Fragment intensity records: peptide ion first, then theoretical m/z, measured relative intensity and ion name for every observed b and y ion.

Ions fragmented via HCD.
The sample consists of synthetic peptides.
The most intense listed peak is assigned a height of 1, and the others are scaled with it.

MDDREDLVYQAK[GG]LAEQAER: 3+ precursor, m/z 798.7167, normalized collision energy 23
[
175.12/0.160 (y1)
304.16/0.120 (y2)
375.20/0.140 (y3)
503.26/0.230 (y4)
529.78/0.350 (y8++)
565.30/0.240 (y9++)
629.33/0.190 (y10++)
632.30/0.520 (y5)
703.34/0.960 (y6)
710.86/0.490 (y11++)
816.42/0.910 (y7)
846.41/0.270 (b13++)
875.36/0.330 (b7)
881.93/0.180 (b14++)
946.45/0.180 (b15++)
974.42/1.000 (b8)
1010.48/0.200 (b16++)
1058.56/0.360 (y8)
1129.60/0.350 (y9)
1137.49/0.570 (b9)
1257.65/0.170 (y10)
1265.55/0.360 (b10)
1336.58/0.430 (b11)
]

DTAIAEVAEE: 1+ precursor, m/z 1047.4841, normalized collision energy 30
[
217.08/0.126 (b2)
277.10/0.105 (y2)
288.12/0.926 (b3)
348.14/0.105 (y3)
401.20/0.916 (b4)
472.24/0.758 (b5)
601.28/1.000 (b6)
700.35/0.295 (b7)
771.39/0.074 (b8)
]

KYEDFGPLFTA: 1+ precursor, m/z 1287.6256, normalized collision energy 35
[
191.10/0.110 (y2)
292.17/0.260 (b2)
338.17/0.380 (y3)
421.21/0.980 (b3)
536.24/1.000 (b4)
548.31/0.720 (y5)
605.33/0.360 (y6)
683.30/0.960 (b5)
740.33/1.000 (b6)
752.40/0.150 (y7)
837.38/0.200 (b7)
867.42/0.030 (y8)
950.46/0.840 (b8)
1097.53/0.720 (b9)
1198.58/0.250 (b10)
]

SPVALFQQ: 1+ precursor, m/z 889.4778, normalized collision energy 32
[
147.08/0.070 (y1)
185.09/0.080 (b2)
275.14/0.160 (y2)
284.16/0.360 (b3)
355.20/1.000 (b4)
422.20/0.120 (y3)
468.28/0.610 (b5)
535.29/0.030 (y4)
615.35/0.200 (b6)
743.41/0.060 (b7)
]

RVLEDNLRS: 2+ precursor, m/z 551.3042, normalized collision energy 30
[
106.05/0.050 (y1)
256.18/0.070 (b2)
262.15/0.050 (y2)
364.19/0.030 (b6++)
369.26/0.090 (b3)
375.24/0.050 (y3)
489.28/1.000 (y4)
498.30/0.220 (b4)
498.78/0.810 (b8++)
604.30/0.180 (y5)
613.33/0.940 (b5)
727.37/0.300 (b6)
733.35/0.080 (y6)
840.46/0.170 (b7)
846.43/0.170 (y7)
945.50/0.240 (y8)
]

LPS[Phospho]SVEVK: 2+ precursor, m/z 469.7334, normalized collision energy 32
[
147.11/0.210 (y1)
211.14/0.070 (b2)
246.18/0.280 (y2)
375.22/0.040 (y3)
378.14/0.010 (b3)
413.19/1.000 (y7++)
474.29/0.020 (y4)
561.32/0.080 (y5)
693.29/0.040 (b6)
728.32/0.040 (y6)
825.38/0.030 (y7)
]

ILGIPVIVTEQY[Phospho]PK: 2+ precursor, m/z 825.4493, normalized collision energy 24
[
227.18/0.100 (b2)
284.20/0.310 (b3)
397.28/0.200 (b4)
593.40/0.020 (b6)
627.31/0.300 (y10++)
683.85/0.020 (y11++)
706.49/0.010 (b7)
712.37/0.010 (y12++)
845.34/0.030 (y6)
944.41/0.050 (y7)
1057.50/0.060 (y8)
1156.56/0.020 (y9)
1253.62/1.000 (y10)
1423.72/0.040 (y12)
]